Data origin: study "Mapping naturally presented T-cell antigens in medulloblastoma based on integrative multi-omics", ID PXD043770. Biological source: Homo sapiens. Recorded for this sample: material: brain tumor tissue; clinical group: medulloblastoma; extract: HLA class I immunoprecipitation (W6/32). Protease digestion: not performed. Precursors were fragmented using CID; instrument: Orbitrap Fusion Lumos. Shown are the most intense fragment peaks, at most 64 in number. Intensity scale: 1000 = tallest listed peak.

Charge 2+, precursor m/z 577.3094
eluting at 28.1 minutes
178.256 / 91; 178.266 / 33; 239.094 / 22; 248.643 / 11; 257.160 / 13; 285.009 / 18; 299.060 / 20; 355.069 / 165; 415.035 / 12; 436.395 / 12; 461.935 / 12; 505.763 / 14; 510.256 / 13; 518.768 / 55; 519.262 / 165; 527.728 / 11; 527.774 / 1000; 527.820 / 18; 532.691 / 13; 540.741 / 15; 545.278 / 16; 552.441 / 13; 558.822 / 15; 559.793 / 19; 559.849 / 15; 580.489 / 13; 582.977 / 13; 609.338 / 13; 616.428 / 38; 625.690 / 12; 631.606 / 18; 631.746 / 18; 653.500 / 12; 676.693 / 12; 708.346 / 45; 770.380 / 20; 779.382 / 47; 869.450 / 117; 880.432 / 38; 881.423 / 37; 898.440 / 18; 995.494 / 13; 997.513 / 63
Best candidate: RQPYYATRV (confidence 99%)
Modifications: none | Formula: C52H80N16O14 | Monoisotopic mass: 1152.6040 Da | Precursor mass error: +0.2 ppm | Explained intensity: 18% | Bond coverage: 7 of 8 | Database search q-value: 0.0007 | From protein: Tyrosine-protein phosphatase non-receptor type 6 (PTPN6, P29350) | Residues: 210-218 | Measured neutral mass: 1152.604 Da | Order not fixed by the main ion series: P3-Y4
Fragment ions: 257.160 is y2-17, 510.256 is b8-17^2, 518.768 is b8^2, 545.278 is b4, 609.338 is y5, 708.346 is b5, 779.382 is b6, 869.450 is y7, 880.432 is b7, 997.513 is y8